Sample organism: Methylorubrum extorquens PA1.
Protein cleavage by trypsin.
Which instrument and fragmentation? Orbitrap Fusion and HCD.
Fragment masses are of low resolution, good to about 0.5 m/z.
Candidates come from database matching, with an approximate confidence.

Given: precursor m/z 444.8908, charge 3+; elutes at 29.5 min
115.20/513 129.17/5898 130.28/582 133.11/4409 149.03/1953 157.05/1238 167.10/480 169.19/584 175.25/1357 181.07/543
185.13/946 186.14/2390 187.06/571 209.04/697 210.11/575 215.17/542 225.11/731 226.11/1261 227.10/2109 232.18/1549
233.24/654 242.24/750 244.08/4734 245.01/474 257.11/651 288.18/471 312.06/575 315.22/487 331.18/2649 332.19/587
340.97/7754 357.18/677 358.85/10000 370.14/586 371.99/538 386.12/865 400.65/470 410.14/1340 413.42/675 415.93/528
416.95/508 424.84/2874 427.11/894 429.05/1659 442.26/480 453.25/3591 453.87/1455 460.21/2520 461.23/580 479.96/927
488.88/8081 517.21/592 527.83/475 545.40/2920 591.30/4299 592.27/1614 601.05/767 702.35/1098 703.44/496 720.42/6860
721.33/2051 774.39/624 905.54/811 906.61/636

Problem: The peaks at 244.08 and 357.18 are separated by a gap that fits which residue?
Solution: Subtraction gives 113.10, which matches the residue mass of leucine or isoleucine (L/I) (113.08).

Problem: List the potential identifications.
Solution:
- DQLAGKEMEVGR (99%)

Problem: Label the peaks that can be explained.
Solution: y9^2 488.88, y6 720.42, b2 244.08, y5 591.30, y8^2 453.25, y10^2 545.40, y7^2 424.84, y3 331.18, y4 460.21, b2-17 227.10, y6 13C 721.33, y5 13C 592.27, y2 232.18, y1 175.25, b4-18 410.14, b2-18 226.11, y6-18 702.35, y9-18^2 479.96, y8 905.54, b3 357.18, y4 13C 461.23, y2-17 215.17, y6-18 13C 703.44, y4-18 442.26

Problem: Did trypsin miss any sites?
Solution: 1, after K6.

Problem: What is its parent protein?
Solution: Outer membrane protein assembly factor BamD (bamD, A0A2N9AQJ1), residues 178 to 189.

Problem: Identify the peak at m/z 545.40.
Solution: That's y10^2 at m/z 545.40, in other words the last 10 residues (LAGKEMEVGR), charge 2+.

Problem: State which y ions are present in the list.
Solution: y1, y2, y3, y4, y5, y6, y7, y8, y9 and y10.